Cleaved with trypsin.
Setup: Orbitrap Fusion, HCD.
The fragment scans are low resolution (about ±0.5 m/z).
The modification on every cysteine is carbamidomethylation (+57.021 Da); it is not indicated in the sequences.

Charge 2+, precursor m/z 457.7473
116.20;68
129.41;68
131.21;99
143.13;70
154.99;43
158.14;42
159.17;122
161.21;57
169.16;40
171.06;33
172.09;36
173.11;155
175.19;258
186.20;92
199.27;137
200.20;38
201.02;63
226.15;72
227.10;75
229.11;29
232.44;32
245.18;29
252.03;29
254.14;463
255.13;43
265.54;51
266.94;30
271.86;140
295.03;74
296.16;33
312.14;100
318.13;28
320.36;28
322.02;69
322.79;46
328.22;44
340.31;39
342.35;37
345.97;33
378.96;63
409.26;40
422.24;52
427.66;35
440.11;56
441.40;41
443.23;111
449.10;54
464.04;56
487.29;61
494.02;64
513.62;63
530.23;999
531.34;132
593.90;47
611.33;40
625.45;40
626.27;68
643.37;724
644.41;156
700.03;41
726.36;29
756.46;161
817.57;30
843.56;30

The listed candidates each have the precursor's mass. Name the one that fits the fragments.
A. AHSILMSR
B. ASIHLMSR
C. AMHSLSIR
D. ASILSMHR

Result: D, ASILSMHR.

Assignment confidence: 99%
Annotated peaks:
a2	131.21
y1-NH3	158.14
b2	159.17
y1	175.19
b3-H2O	254.14
y2	312.14
y3	443.23
y4	530.23
y4 13C	531.34
y5	643.37
y5 13C	644.41
y6	756.46
y7	843.56